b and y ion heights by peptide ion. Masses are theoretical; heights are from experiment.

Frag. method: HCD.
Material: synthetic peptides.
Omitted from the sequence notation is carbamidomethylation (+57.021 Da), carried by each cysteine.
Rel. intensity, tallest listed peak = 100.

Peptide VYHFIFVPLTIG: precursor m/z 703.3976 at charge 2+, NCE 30
189.1234 = 25 "y2"
290.1711 = 8 "y3"
400.1979 = 11 "b3"
453.7473 = 3 "b7++"
500.3079 = 16 "y5"
502.2737 = 12 "b8++"
547.2664 = 17 "b4"
609.3395 = 4 "b10++"
660.3504 = 20 "b5"
807.4188 = 44 "b6"
906.4872 = 100 "b7"
1003.5400 = 3 "b8"
1116.6240 = 7 "b9"
1217.6718 = 6 "b10"

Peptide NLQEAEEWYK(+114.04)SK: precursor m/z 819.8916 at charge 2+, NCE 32
147.1128 = 13 "y1"
228.1343 = 50 "b2"
234.1448 = 29 "y2"
356.1928 = 43 "b3"
476.2827 = 90 "y3"
485.2354 = 16 "b4"
639.3461 = 79 "y4"
825.4254 = 68 "y5"
954.4680 = 56 "y6"
1083.5105 = 66 "y7"
1154.5476 = 95 "y8"
1283.5902 = 100 "y9"
1411.6488 = 31 "y10"

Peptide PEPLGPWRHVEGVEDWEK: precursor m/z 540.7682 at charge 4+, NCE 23
227.1026 = 27 "b2"
433.5595 = 20 "b11+++"
535.7802 = 13 "b9++"
566.9460 = 7 "b15+++"
645.3234 = 100 "y16+++"
678.3464 = 13 "b12++"
706.3043 = 13 "y5"
862.3941 = 13 "y7"

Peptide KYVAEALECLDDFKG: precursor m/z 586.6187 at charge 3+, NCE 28
204.1343 = 20 "y2"
292.1656 = 2 "b2"
296.1605 = 2 "b5++"
331.6790 = 5 "b6++"
347.6740 = 4 "y6++"
351.2027 = 23 "y3"
388.2211 = 4 "b7++"
391.2340 = 8 "b3"
427.6893 = 18 "y7++"
452.7424 = 6 "b8++"
462.2711 = 7 "b4"
466.2296 = 15 "y4"
492.2106 = 6 "y8++"
532.7577 = 3 "b9++"
548.7526 = 4 "y9++"
581.2566 = 57 "y5"
584.2712 = 2 "y10++"
591.3137 = 22 "b5"
662.3508 = 100 "b6"
694.3406 = 39 "y6"
775.4349 = 49 "b7"
854.3713 = 54 "y7"
904.4775 = 28 "b8"
983.4139 = 31 "y8"
1064.5081 = 11 "b9"
1096.4979 = 3 "y9"

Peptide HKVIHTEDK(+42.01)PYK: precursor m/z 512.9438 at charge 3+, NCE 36
147.1128 = 55 "y1"
266.1612 = 34 "b2"
308.1899 = 74 "b5++"
310.1761 = 32 "y2"
358.7137 = 12 "b6++"
365.2296 = 20 "b3"
407.2289 = 100 "y3"
423.2350 = 11 "b7++"
478.3136 = 36 "b4"
480.7485 = 33 "b8++"
530.2589 = 20 "y8++"
565.8013 = 63 "b9++"
577.3344 = 45 "y4"
586.8010 = 6 "y9++"
614.3276 = 8 "b10++"
615.3726 = 17 "b5"
636.3351 = 2 "y10++"
692.3614 = 32 "y5"
700.3826 = 13 "y11++"
716.4202 = 6 "b6"
821.4039 = 28 "y6"
845.4628 = 2 "b7"
922.4517 = 52 "y7"
960.4897 = 18 "b8"
1059.5105 = 15 "y8"
1130.5953 = 10 "b9"

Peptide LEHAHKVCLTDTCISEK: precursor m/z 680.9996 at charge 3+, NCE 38
147.1128 = 68 "y1"
243.1339 = 16 "b2"
276.1554 = 24 "y2"
358.6956 = 12 "b6++"
363.1874 = 100 "y3"
380.1928 = 60 "b3"
408.2298 = 11 "b7++"
451.2299 = 26 "b4"
476.2715 = 27 "y4"
488.2451 = 6 "b8++"
588.2889 = 23 "b5"
595.3110 = 9 "b10++"
636.3021 = 23 "y5"
652.8244 = 11 "b11++"
703.3483 = 6 "b12++"
716.3839 = 16 "b6"
737.3498 = 38 "y6"
795.8843 = 6 "y13++"
815.4523 = 5 "b7"
852.3768 = 28 "y7"
953.4244 = 45 "y8"
975.4829 = 7 "b8"
1066.5085 = 17 "y9"
1226.5392 = 19 "y10"
1325.6075 = 10 "y11"
1405.6892 = 5 "b12"